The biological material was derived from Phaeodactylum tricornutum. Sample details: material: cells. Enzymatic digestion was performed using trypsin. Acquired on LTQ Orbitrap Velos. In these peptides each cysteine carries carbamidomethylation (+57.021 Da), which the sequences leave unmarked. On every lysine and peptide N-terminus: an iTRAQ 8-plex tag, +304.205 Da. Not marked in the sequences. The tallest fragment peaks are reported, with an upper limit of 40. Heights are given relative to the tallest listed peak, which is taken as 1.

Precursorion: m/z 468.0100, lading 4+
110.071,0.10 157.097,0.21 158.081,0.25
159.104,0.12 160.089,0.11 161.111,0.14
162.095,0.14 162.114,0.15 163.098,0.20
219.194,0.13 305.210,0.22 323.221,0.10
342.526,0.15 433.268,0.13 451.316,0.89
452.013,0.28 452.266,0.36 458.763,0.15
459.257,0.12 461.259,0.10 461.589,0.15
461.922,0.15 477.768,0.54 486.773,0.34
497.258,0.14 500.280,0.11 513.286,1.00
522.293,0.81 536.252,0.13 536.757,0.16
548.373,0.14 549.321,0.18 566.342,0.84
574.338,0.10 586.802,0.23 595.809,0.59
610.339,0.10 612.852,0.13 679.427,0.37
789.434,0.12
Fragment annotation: 451.316 y1, 566.342 y2, 679.427 y3, 486.773 b7^2, 522.293 b8^2, 595.809 b9^2, 549.321 y2-NH3, 477.768 b7-H2O^2, 513.286 b8-H2O^2, 586.802 b9-H2O^2, 452.013 p-CH4SO^4, 110.071 immonium H, 305.210 cleaved tag, 452.266 p-CH4SO^4 isotope
Best hit: VSHATATAM(+15.99)LDK (90%)
Explained intensity: 65% | Cleavages seen: 5 of 11 | Measured neutral mass: 1868.011 Da | Order not fixed by the main ion series: V1-T7